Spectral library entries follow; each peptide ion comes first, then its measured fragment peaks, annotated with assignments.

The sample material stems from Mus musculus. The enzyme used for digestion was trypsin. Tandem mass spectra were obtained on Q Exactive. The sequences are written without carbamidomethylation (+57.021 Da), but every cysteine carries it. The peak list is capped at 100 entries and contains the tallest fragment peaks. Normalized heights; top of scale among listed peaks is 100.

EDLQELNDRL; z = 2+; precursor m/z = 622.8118
1) (86.097 100) <imm L/I>
2) (98.902 7)
3) (101.071 12) <imm Q>
4) (102.055 11) <a1>
5) (120.081 12)
6) (129.102 29)
7) (131.118 15)
8) (136.076 8)
9) (181.529 15)
10) (190.164 6)
11) (199.069 9)
12) (211.496 7)
13) (217.082 11) <a2>
14) (227.067 12) <b2-H2O>
15) (245.076 23) <b2>
16) (288.203 12) <y2>
17) (340.151 7) <b3-H2O>
18) (340.822 7)
19) (403.954 9)
20) (517.269 19) <y4>
21) (630.357 20) <y5>
22) (759.396 22) <y6>
23) (770.908 9)
24) (789.867 8)
25) (870.443 8)
26) (887.456 12) <y7>
27) (1000.552 8) <y8>
28) (1041.576 8)
Certainty: 0.99

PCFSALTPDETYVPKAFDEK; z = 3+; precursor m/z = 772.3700
1) (167.081 11)
2) (178.246 5)
3) (181.668 10)
4) (181.685 9)
5) (182.128 5)
6) (185.092 12) <int PD-CO>
7) (195.076 5)
8) (213.087 25) <int PD>
9) (215.139 5) <int LT>
10) (217.097 8)
11) (226.155 15) <int PK>
12) (230.095 29) <a2>
13) (233.459 5)
14) (258.090 55) <b2>
15) (258.144 20) <y2-H2O>
16) (263.160 11)
17) (276.155 25) <y2>
18) (280.112 10)
19) (288.133 12)
20) (291.356 5)
21) (297.193 7) <int PKA>
22) (299.385 6)
23) (314.146 5)
24) (342.128 28) <int PDE>
25) (366.877 7)
26) (373.209 7) <int SALT>
27) (377.124 9)
28) (391.181 8) <y3>
29) (405.156 13) <b3>
30) (415.182 7)
31) (417.721 9) <y7++>
32) (425.165 10)
33) (443.180 13) <int TPDE>
34) (474.057 6)
35) (493.193 7)
36) (525.315 22)
37) (526.216 10)
38) (538.251 10) <y4>
39) (545.211 10) <b5-H2O>
40) (559.287 20) <int PKAFD>
41) (563.228 20) <b5>
42) (588.225 7)
43) (606.237 14) <int PDETY>
44) (609.287 26) <y5>
45) (638.393 10)
46) (676.309 12) <b6>
47) (688.325 20) <int PKAFDE>
48) (705.308 9) <int PDETYV>
49) (737.380 14) <y6>
50) (738.368 8)
51) (759.341 11) <b7-H2O>
52) (769.874 14) <y13++>
53) (777.359 14) <b7>
54) (816.430 10) <y7-H2O>
55) (834.433 100) <y7>
56) (874.643 8)
57) (933.499 15) <y8>
58) (1096.581 9) <y9>
59) (1197.617 11) <y10>
60) (1538.730 11) <y13>
Certainty: 0.99

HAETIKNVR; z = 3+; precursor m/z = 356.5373
1) (74.061 6) <imm T>
2) (75.056 3)
3) (77.484 2)
4) (81.063 2)
5) (83.061 4)
6) (84.045 7) <imm E-H2O>
7) (84.081 64) <imm K-NH3>
8) (85.065 3)
9) (86.092 5)
10) (86.097 100) <imm L/I>
11) (87.056 3) <imm N>
12) (93.045 4)
13) (98.060 2)
14) (101.071 5)
15) (101.108 4) <imm K>
16) (102.055 5) <imm E>
17) (104.407 3)
18) (110.071 91) <imm H>
19) (112.087 7) <imm R-NH3>
20) (113.071 3)
21) (115.087 3)
22) (116.071 7)
23) (120.081 3)
24) (129.102 86)
25) (130.086 6)
26) (131.081 3)
27) (131.117 4)
28) (136.076 5)
29) (138.067 3)
30) (139.087 3)
31) (141.102 4)
32) (143.118 17)
33) (147.113 5)
34) (158.092 4) <y1-NH3>
35) (169.097 4)
36) (173.128 16)
37) (175.119 25) <y1>
38) (181.108 7) <a2>
39) (183.148 3)
40) (185.092 3)
41) (186.123 7)
42) (201.088 3) <int AE>
43) (209.103 26) <b2>
44) (213.085 3)
45) (225.123 4)
46) (226.154 2)
47) (237.637 5)
48) (242.150 6)
49) (242.186 5) <int IK>
50) (244.131 3)
51) (250.153 3) <y4-NH3++>
52) (258.667 4) <y4++>
53) (267.109 4)
54) (273.124 2)
55) (274.187 8) <y2>
56) (288.204 5)
57) (302.133 3) <int AET>
58) (315.208 3) <y5++>
59) (320.136 8) <b3-H2O>
60) (325.770 3)
61) (327.756 3)
62) (338.145 6) <b3>
63) (351.198 3)
64) (365.733 3) <y6++>
65) (371.203 4) <y3-NH3>
66) (381.194 7)
67) (388.230 28) <y3>
68) (421.182 19) <b4-H2O>
69) (439.192 9) <b4>
70) (513.349 9)
71) (516.325 18) <y4>
72) (629.408 4) <y5>
73) (771.417 4)
Certainty: 0.99

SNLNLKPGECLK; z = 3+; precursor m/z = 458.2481
1) (102.056 4) <imm E>
2) (105.066 4)
3) (110.072 10)
4) (115.050 18)
5) (116.072 4)
6) (120.081 9)
7) (129.102 100) <y1-H2O>
8) (130.086 8) <y1-NH3>
9) (133.086 10)
10) (136.076 8)
11) (138.091 4)
12) (147.112 12) <y1>
13) (157.061 13)
14) (159.112 7)
15) (174.087 6) <a2>
16) (175.118 4)
17) (176.511 3)
18) (181.294 6)
19) (183.113 11)
20) (185.055 12) <b2-NH3>
21) (185.165 15)
22) (200.139 19)
23) (201.124 4)
24) (202.082 28) <b2>
25) (211.108 5)
26) (211.913 4)
27) (213.161 4)
28) (215.138 4)
29) (228.134 19)
30) (242.186 8) <y2-H2O>
31) (247.127 4)
32) (270.143 7)
33) (284.124 7) <int PGE>
34) (328.185 4)
35) (347.102 5) <int GEC>
36) (416.218 4) <y7++>
37) (420.226 8) <y3>
38) (444.155 15) <int PGEC>
39) (529.796 4) <y9++>
40) (557.245 6)
41) (606.294 9) <y5>
42) (703.344 60) <y6>
43) (715.396 4)
44) (771.110 5)
45) (831.446 6) <y7>
46) (972.174 5)
Certainty: 0.99

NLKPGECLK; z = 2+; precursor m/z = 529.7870
1) (84.081 27) <imm K-NH3>
2) (86.097 22) <imm L/I>
3) (86.102 1)
4) (87.056 2) <a1>
5) (92.309 1)
6) (101.107 1) <imm K>
7) (112.051 2)
8) (129.102 100) <y1-H2O>
9) (130.086 5) <y1-NH3>
10) (133.042 3) <imm C(cam)>
11) (138.091 1)
12) (141.102 2)
13) (147.112 6) <y1>
14) (152.056 2)
15) (155.081 3) <int PG>
16) (155.117 5)
17) (175.118 1)
18) (181.389 2)
19) (183.112 13)
20) (197.163 1)
21) (200.139 41) <a2>
22) (211.107 1) <b2-NH3>
23) (225.158 1)
24) (228.135 6) <b2>
25) (242.186 5) <y2-H2O>
26) (246.127 2) <int CL-CO>
27) (247.962 2)
28) (252.170 10)
29) (260.196 3) <y2>
30) (274.120 2) <int CL>
31) (277.153 1)
32) (280.164 2)
33) (284.123 6) <int PGE>
34) (290.080 2) <int EC>
35) (291.989 2)
36) (294.180 3)
37) (301.149 2)
38) (304.165 1)
39) (322.175 3)
40) (337.180 1)
41) (339.201 3) <b3-NH3>
42) (347.101 2) <int GEC>
43) (352.175 2) <y6++>
44) (353.144 3)
45) (369.173 2)
46) (407.710 1) <y7-NH3++>
47) (416.157 2)
48) (416.220 4) <y7++>
49) (420.225 8) <y3>
50) (421.218 1)
51) (444.153 13) <int PGEC>
52) (466.227 2)
53) (477.754 2)
54) (521.775 1)
55) (549.268 1) <y4>
56) (557.238 5) <int PGECL>
57) (575.249 2)
58) (606.289 5) <y5>
59) (679.618 1)
60) (685.331 6) <y6-H2O>
61) (703.342 47) <y6>
62) (771.619 1)
63) (771.765 1)
64) (831.432 6) <y7>
65) (1061.557 1)
Certainty: 0.99